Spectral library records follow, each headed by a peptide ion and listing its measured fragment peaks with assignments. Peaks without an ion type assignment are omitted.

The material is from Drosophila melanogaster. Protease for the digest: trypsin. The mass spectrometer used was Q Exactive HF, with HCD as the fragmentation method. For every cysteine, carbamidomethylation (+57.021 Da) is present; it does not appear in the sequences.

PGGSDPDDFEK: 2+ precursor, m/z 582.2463
84.081; 20% (Imm-K-NH3)
102.055; 7% (Imm-E)
120.081; 17% (Imm-F)
127.087; 21% (a2)
129.103; 29% (y1-H2O)
130.087; 24% (y1-NH3)
147.113; 29% (y1)
155.082; 37% (b2)
212.104; 23% (b3)
213.087; 7% (int(DP))
258.145; 12% (y2-H2O)
271.140; 4% (a4)
276.155; 5% (y2)
281.125; 4% (b4-H2O)
299.135; 14% (b4)
317.109; 6% (int(GGSD))
328.114; 20% (int(DPD))
396.153; 5% (b5-H2O)
414.162; 56% (b5)
423.223; 25% (y3)
443.137; 4% (int(DPDD))
475.181; 8% (int(PDDF))
538.247; 21% (y4)
604.224; 17% (int(PDDFE))
626.236; 6% (b7)
653.278; 4% (y5)
732.316; 5% (y6-H2O)
741.263; 6% (b8)
750.333; 100% (y6)
1009.405; 7% (y9)
1066.424; 43% (y10)
Assignment confidence: confident, 99%